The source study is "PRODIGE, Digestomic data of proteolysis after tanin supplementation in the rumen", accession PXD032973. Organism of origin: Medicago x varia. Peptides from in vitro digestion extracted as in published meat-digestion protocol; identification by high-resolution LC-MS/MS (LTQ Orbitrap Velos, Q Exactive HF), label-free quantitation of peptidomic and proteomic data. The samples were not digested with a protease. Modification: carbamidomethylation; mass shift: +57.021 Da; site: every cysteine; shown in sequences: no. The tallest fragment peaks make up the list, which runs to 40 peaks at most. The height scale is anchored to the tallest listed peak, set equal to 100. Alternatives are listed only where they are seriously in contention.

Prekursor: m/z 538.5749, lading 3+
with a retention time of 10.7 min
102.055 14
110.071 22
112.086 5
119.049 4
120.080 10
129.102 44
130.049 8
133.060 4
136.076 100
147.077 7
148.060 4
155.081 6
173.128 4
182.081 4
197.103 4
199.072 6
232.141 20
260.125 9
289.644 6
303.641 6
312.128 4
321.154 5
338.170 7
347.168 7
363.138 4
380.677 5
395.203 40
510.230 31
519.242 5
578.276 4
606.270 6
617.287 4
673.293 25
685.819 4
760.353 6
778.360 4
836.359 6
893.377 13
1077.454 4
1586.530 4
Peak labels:
mz,ion
182.081,y1
395.203,y3
510.230,y4
673.293,y5
836.359,y6
893.377,y7
1077.454,y9
617.287,y10 2+
685.819,y11 2+
778.360,b7
321.154,y2-NH3
363.138,b3-H2O
519.242,b4-H2O
260.125,b4-H2O 2+
606.270,b5-H2O
303.641,b5-H2O 2+
760.353,b7-H2O
380.677,b7-H2O 2+
102.055,a1
155.081,internal PG
110.071,Imm-H
112.086,Imm-R-NH3
136.076,Imm-Y
Top candidate: ENHRSPGYYDGRY, 99%
Modifications: none | Formula: C70H96N22O23 | Theoretical neutral mass: 1612.7019 Da | Error: +0.6 ppm | Matched intensity: 69% | Bond coverage: 9 of 12 | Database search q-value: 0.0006 | Observed mass: 1612.703 Da